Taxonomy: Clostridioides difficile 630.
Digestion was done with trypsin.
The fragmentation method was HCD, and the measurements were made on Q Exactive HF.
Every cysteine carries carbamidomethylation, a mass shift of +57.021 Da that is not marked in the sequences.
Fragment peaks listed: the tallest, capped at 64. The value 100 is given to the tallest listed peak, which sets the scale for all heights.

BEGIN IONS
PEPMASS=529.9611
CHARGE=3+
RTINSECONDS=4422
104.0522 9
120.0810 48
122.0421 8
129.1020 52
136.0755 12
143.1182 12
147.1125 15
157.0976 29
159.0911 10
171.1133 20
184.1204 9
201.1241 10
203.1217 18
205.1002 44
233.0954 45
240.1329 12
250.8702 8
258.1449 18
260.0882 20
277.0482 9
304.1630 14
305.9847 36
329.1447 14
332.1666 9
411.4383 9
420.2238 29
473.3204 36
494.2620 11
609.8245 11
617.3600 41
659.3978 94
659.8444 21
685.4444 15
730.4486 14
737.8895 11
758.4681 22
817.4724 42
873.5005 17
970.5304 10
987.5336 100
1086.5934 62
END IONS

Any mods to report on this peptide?
No modification to report.

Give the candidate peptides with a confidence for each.
1. LGVTMVNDVWGLRK, high

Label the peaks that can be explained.
y8 at 987.53 | y5 at 659.40 | y9 at 1086.59 | y1-H2O at 129.10 | internal-TM at 233.10 | internal-TM-CO at 205.10 | y4 at 473.32 | internal-GV at 157.10 | y6 at 758.47 | y11^2 at 659.84 | b2 at 171.11 | internal-GVT at 258.14 | y7 at 873.50 | y1 at 147.11 | internal-VND at 329.14 | a2 at 143.12 | internal-GVT-H2O at 240.13 | y13^2 at 737.89 | internal-VT at 201.12 | imm. W at 159.09 | imm. M at 104.05

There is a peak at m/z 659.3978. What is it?
mz=659.3978; ion=y5; description=the last 5 residues (WGLRK), charge 1+

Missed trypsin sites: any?
1 found, after R13.

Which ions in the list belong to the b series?
b2.

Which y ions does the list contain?
y1, y4, y5, y6, y7, y8, y9, y11 and y13.